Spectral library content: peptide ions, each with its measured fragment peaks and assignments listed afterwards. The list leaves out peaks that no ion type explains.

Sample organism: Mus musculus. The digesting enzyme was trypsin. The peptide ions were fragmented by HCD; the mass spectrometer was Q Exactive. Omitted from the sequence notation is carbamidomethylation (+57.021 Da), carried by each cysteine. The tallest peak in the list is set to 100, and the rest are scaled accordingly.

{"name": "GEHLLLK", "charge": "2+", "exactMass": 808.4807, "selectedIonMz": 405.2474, "ms2": [[84.045, 7, "immonium E-H2O"], [84.081, 25, "immonium K-NH3"], [86.097, 100, "immonium L/I"], [102.055, 6, "immonium E"], [110.072, 20, "immonium H"], [129.102, 24, "y1-H2O"], [130.086, 20, "y1-NH3"], [147.113, 22, "y1"], [159.076, 19, "a2"], [187.071, 3, "b2"], [223.155, 2, "int. HL-CO"], [227.176, 2, "int. LL"], [251.150, 6, "int. HL"], [260.197, 5, "y2"], [306.120, 3, "b3-H2O"], [312.216, 11, "y5++"], [324.130, 12, "b3"], [364.233, 5, "int. HLL"], [373.281, 3, "y3"], [437.213, 8, "b4"], [550.300, 6, "b5"], [623.423, 2, "y5"], [663.378, 2, "b6"]]}
Confidence: fairly confident

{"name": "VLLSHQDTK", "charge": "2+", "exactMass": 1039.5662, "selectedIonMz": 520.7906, "ms2": [[72.081, 48, "immonium V"], [74.061, 12, "immonium T"], [84.045, 45, "immonium Q-NH3"], [84.081, 79, "immonium K-NH3"], [86.097, 100, "immonium L/I"], [101.071, 25, "immonium Q"], [110.072, 22, "immonium H"], [129.102, 75, "y1-H2O"], [130.086, 23, "y1-NH3"], [147.113, 37, "y1"], [185.165, 42, "a2"], [213.160, 26, "b2"], [248.160, 31, "y2"], [414.714, 6, "y7++"], [471.258, 11, "y8++"], [628.302, 7, "y5"], [715.339, 13, "y6"], [828.418, 19, "y7"]]}
Confidence: confident